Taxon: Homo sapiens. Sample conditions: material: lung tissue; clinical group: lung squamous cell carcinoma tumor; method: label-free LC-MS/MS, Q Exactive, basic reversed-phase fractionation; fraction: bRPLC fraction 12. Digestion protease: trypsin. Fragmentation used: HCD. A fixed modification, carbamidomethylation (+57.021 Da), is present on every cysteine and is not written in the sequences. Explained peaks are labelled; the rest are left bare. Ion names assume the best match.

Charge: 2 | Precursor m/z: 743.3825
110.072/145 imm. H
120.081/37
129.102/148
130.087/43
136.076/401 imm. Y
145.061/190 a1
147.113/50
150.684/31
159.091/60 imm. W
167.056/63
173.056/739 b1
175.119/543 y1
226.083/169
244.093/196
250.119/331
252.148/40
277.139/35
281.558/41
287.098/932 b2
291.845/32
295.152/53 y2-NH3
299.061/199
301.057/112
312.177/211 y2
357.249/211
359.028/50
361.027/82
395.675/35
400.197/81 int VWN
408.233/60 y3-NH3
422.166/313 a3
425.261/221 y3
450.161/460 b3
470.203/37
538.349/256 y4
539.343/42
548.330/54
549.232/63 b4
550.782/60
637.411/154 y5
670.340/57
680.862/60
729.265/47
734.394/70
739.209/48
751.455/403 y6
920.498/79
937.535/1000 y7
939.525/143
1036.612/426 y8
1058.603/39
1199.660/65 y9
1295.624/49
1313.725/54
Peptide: [+43.0058]-ENYVWNVLLHR, very strong, 99%
PTMs: carbamylation on the N-terminus | Elemental formula: C68H100N20O18 | Explained intensity: 71% | Bond coverage: 10 of 10 | Source protein: Golgi-specific brefeldin A-resistance guanine nucleotide exchange factor 1 (GBF1, Q92538) | Protein positions: 897-907 | Species: Homo sapiens | Residues the ladder does not order: none